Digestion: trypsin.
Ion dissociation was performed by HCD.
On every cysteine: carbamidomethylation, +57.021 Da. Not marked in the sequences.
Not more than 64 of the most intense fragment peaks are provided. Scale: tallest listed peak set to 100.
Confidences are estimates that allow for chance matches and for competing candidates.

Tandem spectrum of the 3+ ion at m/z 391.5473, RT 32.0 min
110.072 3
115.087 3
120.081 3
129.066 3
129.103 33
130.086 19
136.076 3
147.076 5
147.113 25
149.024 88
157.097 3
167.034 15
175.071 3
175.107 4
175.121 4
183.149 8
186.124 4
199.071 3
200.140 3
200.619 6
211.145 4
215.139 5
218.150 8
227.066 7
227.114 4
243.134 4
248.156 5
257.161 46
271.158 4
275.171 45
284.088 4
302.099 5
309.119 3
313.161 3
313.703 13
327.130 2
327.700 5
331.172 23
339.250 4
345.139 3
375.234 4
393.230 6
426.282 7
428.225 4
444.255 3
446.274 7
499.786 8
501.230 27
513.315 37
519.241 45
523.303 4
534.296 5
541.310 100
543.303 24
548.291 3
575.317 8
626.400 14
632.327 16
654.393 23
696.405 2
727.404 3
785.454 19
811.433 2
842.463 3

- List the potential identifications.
  SSRPLLEN[+0.9840]GAK (confidence 99%)

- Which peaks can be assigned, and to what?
  internal GA	129.066
y1-H2O	129.103
y1-NH3	130.086
a2	147.076
y1	147.113
b2	175.071
internal PL-CO	183.149
y2-H2O	200.140
internal PL	211.145
internal LE-CO	215.139
y2	218.150
internal LE	243.134
y3-H2O	257.161
b5++	271.158
y3	275.171
internal EN[+0.9840]G-H2O	284.088
internal EN[+0.9840]G	302.099
b3-H2O	313.161
b6++	327.700
b3	331.172
b4	428.225
y9++	499.786
y5-H2O	501.230
a5	513.315
y5	519.241
b5-H2O	523.303
y10-H2O++	534.296
b5	541.310
y10++	543.303
a6	626.400
y6	632.327
b6	654.393
y7-H2O	727.404
y8	842.463

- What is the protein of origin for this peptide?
  NUAK family SNF1-like kinase 2 (NUAK2, Q9H093), residues 339 to 349.

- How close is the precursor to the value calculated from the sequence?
  A theoretical m/z of 391.5472 puts the error at +0.3 ppm.

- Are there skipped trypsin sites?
  Count: 0.